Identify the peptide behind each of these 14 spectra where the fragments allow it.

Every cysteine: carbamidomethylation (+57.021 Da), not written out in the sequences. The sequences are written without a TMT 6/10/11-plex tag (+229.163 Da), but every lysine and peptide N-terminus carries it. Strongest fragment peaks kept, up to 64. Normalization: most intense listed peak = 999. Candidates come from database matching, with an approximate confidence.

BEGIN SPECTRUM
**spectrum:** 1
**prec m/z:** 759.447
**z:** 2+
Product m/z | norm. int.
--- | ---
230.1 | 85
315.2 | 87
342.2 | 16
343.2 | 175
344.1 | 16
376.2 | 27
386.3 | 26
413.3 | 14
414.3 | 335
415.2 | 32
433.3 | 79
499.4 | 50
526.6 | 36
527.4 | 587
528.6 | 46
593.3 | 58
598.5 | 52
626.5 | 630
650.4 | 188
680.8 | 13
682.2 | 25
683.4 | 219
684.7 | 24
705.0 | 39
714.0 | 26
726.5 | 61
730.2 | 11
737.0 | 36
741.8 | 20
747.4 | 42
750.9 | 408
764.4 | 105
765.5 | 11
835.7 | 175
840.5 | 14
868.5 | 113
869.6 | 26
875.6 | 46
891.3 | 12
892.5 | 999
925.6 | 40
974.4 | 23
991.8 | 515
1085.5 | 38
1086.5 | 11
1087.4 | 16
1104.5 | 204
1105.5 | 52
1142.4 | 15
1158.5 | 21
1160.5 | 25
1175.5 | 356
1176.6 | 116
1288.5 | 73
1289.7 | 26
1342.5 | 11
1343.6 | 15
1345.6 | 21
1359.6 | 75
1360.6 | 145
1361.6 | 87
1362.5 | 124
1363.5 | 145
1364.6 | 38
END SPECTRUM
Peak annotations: 315.2 a1+, 343.2 b1+, 376.2 y1+, 386.3 a2+, 414.3 b2+, 415.2 b2+ isotope, 433.3 y2+, 499.4 a3+, 527.4 b3+, 528.6 b3+ isotope, 593.3 y3+, 598.5 a4+, 626.5 b4+, 650.4 y4+, 683.4 b5+, 726.5 a6+, 747.4 y5-NH3+, 764.4 y5+, 765.5 y5+ isotope, 835.7 y6+, 868.5 b7+, 869.6 b7+ isotope, 875.6 y7-NH3+, 892.5 y7+, 925.6 b8+, 974.4 y8-NH3+, 991.8 y8+, 1085.5 b9+, 1086.5 b9+ isotope, 1104.5 y9+, 1105.5 y9+ isotope, 1158.5 y10-NH3+, 1175.5 y10+, 1176.6 y10+ isotope
Candidates:
* IALVGANGCGK - high
PTMs: only the fixed ones

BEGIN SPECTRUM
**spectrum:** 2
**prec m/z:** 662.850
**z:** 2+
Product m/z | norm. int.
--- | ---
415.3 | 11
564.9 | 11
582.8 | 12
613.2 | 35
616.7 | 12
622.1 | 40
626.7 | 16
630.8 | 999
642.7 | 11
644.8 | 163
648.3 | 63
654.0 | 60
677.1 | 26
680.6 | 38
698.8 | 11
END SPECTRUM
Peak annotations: no assignments
Candidates: unassigned

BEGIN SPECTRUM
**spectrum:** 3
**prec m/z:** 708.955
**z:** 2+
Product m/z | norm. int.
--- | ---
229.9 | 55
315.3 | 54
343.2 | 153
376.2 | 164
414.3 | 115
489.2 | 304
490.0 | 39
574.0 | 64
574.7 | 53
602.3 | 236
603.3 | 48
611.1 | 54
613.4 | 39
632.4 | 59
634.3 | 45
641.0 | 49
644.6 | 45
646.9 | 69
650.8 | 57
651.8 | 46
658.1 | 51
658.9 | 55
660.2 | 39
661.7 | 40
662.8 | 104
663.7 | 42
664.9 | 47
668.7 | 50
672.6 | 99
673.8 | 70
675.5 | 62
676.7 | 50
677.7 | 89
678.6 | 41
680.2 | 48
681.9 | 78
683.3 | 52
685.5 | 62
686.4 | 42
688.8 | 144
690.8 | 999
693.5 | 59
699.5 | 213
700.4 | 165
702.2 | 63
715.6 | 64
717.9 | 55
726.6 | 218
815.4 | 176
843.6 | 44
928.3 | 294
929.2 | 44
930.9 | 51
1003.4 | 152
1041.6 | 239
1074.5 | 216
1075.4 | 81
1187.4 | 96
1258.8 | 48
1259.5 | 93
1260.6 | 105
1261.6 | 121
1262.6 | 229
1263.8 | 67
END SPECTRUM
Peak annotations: 315.3 a1+, 343.2 b1+, 376.2 y1+, 414.3 b2+, 489.2 y2+, 602.3 y3+, 603.3 y3+ isotope, 702.2 b4+, 715.6 y4+, 815.4 b5+, 843.6 y5+, 928.3 b6+, 929.2 b6+ isotope, 1003.4 y6+, 1041.6 b7+, 1074.5 y7+, 1075.4 y7+ isotope
Candidates:
* LACQLILK - high
PTMs: only the fixed ones

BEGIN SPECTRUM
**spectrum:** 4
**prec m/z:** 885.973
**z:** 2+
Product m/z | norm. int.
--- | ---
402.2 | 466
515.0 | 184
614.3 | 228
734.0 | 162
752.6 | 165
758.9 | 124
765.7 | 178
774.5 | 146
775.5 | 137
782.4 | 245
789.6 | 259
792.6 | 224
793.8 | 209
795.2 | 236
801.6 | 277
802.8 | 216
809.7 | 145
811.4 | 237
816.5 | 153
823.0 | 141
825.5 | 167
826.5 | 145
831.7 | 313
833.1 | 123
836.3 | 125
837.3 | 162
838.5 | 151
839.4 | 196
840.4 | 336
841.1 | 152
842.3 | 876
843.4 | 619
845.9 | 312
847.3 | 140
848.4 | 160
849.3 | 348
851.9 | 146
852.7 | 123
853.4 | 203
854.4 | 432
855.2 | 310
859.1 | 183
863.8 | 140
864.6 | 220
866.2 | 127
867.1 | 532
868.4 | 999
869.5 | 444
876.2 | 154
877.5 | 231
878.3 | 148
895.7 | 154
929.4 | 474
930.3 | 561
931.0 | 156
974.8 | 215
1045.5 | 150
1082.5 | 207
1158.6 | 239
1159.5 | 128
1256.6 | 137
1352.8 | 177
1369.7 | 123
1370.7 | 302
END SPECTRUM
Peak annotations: no assignments
Candidates: unassigned

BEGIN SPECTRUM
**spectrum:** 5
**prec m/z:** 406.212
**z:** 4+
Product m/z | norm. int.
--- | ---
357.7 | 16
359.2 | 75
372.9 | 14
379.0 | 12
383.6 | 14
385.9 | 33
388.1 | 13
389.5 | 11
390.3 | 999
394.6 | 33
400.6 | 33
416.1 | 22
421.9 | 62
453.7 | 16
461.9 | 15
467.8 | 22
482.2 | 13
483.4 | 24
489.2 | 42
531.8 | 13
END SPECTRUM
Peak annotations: no assignments
Candidates: no confident match

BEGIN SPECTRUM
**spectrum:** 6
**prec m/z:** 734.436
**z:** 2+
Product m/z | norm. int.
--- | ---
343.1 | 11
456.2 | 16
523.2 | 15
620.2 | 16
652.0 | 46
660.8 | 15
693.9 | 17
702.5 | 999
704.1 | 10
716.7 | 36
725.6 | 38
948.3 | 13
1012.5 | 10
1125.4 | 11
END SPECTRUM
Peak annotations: no assignments
Candidates: none found

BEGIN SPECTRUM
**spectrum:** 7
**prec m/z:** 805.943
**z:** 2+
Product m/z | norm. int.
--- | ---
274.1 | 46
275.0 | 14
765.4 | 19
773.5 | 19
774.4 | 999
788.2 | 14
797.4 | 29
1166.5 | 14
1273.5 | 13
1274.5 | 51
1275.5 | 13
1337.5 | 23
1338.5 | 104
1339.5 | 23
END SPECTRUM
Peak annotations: no assignments
Candidates: unknown

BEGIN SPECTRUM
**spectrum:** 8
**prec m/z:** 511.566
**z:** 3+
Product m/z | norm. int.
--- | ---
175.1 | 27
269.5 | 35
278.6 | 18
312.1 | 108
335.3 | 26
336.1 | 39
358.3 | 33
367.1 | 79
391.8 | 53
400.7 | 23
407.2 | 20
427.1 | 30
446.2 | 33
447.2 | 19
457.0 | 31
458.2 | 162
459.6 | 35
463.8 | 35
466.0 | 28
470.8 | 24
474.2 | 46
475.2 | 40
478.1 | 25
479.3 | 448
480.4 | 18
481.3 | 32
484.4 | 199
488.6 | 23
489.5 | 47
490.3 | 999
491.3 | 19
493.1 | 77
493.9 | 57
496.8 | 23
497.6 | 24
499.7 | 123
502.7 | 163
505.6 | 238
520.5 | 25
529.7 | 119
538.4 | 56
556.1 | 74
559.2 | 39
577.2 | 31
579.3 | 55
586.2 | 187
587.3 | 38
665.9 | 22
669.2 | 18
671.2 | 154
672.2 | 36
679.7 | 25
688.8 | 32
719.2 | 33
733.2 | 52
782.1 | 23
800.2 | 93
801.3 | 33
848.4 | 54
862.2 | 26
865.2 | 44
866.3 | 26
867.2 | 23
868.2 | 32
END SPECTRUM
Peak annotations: 175.1 y1+, 312.1 y2+, 336.1 y5++, 400.7 y6++, 427.1 y3+, 458.2 b2+, 474.2 y7++, 505.6 precursor-H2O+++, 529.7 y8-NH3++ or y8-H2O++, 556.1 y4+, 586.2 b3+, 587.3 b3+ isotope, 671.2 y5+, 672.2 y5+ isotope, 679.7 b9++, 733.2 b4+, 800.2 y6+, 801.3 y6+ isotope, 862.2 b5+
Candidates:
* IDQM[+15.9949]EDEDHR - high
PTMs: oxidation on M4

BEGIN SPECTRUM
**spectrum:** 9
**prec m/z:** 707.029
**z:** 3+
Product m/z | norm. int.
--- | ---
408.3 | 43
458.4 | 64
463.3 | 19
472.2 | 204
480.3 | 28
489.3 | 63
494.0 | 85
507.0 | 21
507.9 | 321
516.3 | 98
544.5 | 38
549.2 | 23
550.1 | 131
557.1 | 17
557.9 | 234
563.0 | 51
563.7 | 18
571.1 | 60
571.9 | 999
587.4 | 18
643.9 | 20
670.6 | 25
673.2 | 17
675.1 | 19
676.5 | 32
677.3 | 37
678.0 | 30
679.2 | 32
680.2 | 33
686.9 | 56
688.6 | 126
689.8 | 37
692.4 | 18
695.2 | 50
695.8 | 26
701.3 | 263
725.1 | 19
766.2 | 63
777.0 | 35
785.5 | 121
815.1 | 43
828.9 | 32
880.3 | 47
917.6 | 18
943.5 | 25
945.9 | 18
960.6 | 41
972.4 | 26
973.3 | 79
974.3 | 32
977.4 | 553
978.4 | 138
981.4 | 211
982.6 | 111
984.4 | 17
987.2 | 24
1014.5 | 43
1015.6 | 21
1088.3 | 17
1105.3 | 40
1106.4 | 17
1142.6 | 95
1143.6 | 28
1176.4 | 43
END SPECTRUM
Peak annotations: 472.2 b5++, 489.3 y8++, 507.9 b6++, 550.1 y4+, 571.9 b7++, 587.4 b1+, 677.3 b9++, 679.2 y5+, 766.2 y6+, 785.5 b11++, 828.9 b12++, 880.3 y7+, 943.5 b5+, 977.4 y8+, 978.4 y8+ isotope, 1014.5 b6+, 1015.6 b6+ isotope, 1105.3 y9+, 1106.4 y9+ isotope, 1142.6 b7+, 1143.6 b7+ isotope, 1176.4 y10+
Candidates:
* KGGNQAQPNSESCQR - high
PTMs: only the fixed ones

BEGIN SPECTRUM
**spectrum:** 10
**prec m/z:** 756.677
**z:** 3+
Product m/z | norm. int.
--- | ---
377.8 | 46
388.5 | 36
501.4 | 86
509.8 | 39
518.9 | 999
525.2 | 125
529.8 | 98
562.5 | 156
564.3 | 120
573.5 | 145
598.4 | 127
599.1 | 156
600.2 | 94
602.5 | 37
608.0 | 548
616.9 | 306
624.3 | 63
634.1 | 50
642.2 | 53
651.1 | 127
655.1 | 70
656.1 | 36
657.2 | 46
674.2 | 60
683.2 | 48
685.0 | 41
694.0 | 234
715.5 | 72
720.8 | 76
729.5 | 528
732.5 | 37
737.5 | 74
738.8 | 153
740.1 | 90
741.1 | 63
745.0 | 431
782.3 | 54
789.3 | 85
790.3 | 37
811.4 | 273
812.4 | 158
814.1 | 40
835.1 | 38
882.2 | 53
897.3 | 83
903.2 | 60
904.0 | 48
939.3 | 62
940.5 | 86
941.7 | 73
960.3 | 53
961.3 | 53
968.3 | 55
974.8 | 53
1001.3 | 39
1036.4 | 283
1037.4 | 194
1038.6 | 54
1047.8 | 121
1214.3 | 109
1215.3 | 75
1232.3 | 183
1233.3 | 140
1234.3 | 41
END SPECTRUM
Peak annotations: 501.4 b6++, 518.9 y11++, 529.8 b7++, 562.5 y12++, 573.5 b8++, 616.9 b9++, 657.2 y6+, 694.0 b11++, 729.5 b12++, 811.4 y8+, 812.4 y8+ isotope, 882.2 y9+, 939.3 y10+, 1001.3 b6+, 1036.4 y11+, 1037.4 y11+ isotope, 1047.8 b19++, 1214.3 b9-H2O+, 1215.3 b9-H2O+ isotope, 1232.3 b9+, 1233.3 b9+ isotope
Candidates:
* CHEDDDGSSPGAGPGPSIQR - high
PTMs: only the fixed ones

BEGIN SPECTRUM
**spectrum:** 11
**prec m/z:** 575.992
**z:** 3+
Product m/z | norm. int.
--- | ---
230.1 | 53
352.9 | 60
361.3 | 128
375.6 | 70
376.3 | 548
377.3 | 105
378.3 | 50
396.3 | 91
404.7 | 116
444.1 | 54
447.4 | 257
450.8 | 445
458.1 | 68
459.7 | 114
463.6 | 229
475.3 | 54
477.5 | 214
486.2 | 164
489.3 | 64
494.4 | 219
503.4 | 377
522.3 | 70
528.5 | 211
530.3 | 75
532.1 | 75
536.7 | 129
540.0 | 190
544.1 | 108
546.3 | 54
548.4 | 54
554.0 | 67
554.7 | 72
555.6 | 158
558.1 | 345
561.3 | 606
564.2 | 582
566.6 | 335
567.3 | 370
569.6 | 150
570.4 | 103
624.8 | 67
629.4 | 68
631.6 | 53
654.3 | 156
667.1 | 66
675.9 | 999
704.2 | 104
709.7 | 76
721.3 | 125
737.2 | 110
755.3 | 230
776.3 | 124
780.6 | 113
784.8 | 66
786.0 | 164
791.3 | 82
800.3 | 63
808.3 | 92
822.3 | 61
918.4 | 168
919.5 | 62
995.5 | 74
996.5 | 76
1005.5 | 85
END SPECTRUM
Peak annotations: 361.3 y4++, 376.3 y1+, 377.3 y1+ isotope, 404.7 y5++, 444.1 b2+, 447.4 y2+, 450.8 b6-H2O++, 459.7 b6++, 486.2 y6++, 494.4 b7-H2O++, 503.4 b7++, 536.7 y7++, 561.3 y3+, 654.3 b4+, 675.9 b10++, 704.2 y4-NH3+, 721.3 y4+, 755.3 b5+, 791.3 y5-NH3+, 808.3 y5+, 918.4 b6+, 919.5 b6+ isotope, 1005.5 b7+
Candidates:
* LTPITYSCNAK - high
PTMs: only the fixed ones

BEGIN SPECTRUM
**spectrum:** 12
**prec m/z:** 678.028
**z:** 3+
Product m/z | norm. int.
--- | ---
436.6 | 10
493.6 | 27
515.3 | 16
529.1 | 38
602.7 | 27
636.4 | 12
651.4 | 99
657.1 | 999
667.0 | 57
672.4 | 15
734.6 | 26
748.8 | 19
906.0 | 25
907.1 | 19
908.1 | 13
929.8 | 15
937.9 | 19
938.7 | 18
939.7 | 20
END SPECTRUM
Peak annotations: no assignments
Candidates: no confident match

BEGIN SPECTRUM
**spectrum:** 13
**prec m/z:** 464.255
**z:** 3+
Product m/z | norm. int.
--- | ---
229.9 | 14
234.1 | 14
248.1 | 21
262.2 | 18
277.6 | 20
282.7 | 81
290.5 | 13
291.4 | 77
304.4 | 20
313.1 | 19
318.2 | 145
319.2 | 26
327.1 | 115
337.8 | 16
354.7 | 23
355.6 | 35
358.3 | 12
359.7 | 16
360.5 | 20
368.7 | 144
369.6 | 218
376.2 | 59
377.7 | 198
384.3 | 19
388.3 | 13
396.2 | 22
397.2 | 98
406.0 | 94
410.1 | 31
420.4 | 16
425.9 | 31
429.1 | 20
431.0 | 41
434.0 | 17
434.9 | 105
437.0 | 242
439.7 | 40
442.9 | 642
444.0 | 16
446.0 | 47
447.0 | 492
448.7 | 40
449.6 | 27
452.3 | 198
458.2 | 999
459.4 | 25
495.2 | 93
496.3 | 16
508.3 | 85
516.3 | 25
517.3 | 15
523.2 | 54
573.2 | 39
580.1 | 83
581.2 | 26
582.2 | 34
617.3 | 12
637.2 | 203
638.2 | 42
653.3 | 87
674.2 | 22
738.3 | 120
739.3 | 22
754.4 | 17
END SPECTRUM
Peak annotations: 248.1 b3++, 318.2 b5-H2O++, 327.1 b5++, 368.7 b6-H2O++, 369.6 y5++, 376.2 y1+, 377.7 b6++, 397.2 b7-H2O++, 406.0 b7++, 434.9 b8++, 448.7 y7++, 458.2 precursor-H2O+++, 495.2 b3+, 496.3 b3+ isotope, 508.3 b9++ or y8-H2O++, 523.2 y2+, 580.1 y3+, 581.2 y3+ isotope, 582.2 b4+, 637.2 y4+, 638.2 y4+ isotope, 653.3 b5+, 738.3 y5+, 739.3 y5+ isotope
Candidates:
* AGHSATGGM[+15.9949]K - high
PTMs: oxidation on M9

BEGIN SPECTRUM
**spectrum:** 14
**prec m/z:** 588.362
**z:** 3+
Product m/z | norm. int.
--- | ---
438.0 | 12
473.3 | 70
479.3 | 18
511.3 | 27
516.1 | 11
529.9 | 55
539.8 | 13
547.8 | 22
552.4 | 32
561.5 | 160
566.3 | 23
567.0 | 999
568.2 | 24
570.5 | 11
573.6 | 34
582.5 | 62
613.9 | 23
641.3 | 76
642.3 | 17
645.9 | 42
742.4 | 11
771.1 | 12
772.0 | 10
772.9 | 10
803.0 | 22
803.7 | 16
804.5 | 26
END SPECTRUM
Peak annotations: no assignments
Candidates: not identified

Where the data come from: Taxon: Saccharomyces cerevisiae. Yeast proteome changes during the heat shock response were quantified with TMT 2-plex labelling to assess the precision of peptide-level quantitation using multinotch MS3. Each labelled mix combines two conditions, was fractionated by basic-pH reversed-phase chromatography, and was analysed as a series of fractions; three such experiments were run. Expect fragment mass errors of up to 0.5 m/z.